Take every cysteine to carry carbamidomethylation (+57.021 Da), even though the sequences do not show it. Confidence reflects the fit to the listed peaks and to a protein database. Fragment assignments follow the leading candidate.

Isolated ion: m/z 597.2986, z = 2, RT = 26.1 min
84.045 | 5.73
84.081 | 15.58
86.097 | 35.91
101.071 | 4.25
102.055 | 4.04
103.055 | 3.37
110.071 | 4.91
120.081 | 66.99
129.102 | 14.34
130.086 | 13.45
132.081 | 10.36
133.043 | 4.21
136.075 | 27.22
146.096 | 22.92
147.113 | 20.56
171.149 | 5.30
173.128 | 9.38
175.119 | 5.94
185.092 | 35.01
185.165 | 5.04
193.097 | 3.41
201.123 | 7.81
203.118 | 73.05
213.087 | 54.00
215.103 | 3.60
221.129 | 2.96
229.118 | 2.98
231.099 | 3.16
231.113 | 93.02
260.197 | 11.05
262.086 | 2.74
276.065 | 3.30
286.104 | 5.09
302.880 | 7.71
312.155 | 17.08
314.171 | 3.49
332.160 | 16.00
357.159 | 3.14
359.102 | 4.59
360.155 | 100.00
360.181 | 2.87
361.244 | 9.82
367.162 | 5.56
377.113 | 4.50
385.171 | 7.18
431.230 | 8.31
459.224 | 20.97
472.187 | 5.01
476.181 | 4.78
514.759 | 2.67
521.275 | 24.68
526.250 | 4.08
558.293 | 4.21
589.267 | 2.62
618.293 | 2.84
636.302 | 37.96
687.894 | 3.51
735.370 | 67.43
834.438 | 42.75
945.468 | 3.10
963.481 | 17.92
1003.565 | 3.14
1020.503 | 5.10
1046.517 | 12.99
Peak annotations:
147.11: y1 +K
260.20: y2 +I
636.30: y5 +CES
735.37: y6 +V
834.44: y7 +V
963.48: y8 +E
231.11: b2 +MV
360.16: b3 +E
459.22: b4 +V
558.29: b5 +V
129.10: y1-H2O
130.09: y1-NH3
618.29: y5-H2O
945.47: y8-H2O
332.16: a3
431.23: a4
173.13: int. SI-CO
201.12: int. SI
229.12: int. VE
359.10: int. CES-H2O
377.11: int. CES
476.18: int. VCES
84.05: Imm-E-H2O
84.08: Imm-K-NH3
86.10: Imm-L/I
102.06: Imm-E
133.04: Imm-C(cam)
First choice: MVEVVCESIK, leaning; alternatively MVEVCVESIK, doubtful
The peaks leave doubt about the order of one residue pair.
Measured neutral mass: 1192.583 Da

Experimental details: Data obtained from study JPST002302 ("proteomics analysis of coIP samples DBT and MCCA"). Sampled organism(s): Mus musculus. Sample conditions: genotype: wild type; treatment: IgG control pull-down. Proteolytic enzyme: trypsin. The fragmentation method was HCD, and the measurements were made on Q Exactive.